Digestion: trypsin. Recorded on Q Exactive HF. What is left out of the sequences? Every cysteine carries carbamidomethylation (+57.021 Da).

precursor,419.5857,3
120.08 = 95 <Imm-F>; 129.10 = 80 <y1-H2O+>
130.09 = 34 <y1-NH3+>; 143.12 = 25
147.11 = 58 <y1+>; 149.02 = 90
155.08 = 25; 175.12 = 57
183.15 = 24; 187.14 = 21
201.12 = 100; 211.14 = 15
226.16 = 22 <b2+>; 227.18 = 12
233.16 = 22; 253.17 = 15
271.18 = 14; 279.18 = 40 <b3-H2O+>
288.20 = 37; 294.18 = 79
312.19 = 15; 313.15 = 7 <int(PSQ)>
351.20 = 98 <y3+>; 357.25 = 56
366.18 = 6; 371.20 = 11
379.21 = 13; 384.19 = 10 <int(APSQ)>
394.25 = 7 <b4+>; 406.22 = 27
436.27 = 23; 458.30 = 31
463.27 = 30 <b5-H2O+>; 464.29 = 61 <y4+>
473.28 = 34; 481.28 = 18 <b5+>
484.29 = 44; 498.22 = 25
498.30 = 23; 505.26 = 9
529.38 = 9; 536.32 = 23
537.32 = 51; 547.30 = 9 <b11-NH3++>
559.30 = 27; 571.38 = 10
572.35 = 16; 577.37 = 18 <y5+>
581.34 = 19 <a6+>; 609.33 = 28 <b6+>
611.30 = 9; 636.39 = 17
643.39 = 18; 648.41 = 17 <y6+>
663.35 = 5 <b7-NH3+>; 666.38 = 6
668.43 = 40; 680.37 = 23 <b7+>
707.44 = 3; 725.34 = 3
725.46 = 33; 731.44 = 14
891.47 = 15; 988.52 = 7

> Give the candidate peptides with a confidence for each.
KPAPSQALLFGK
Certainty: probable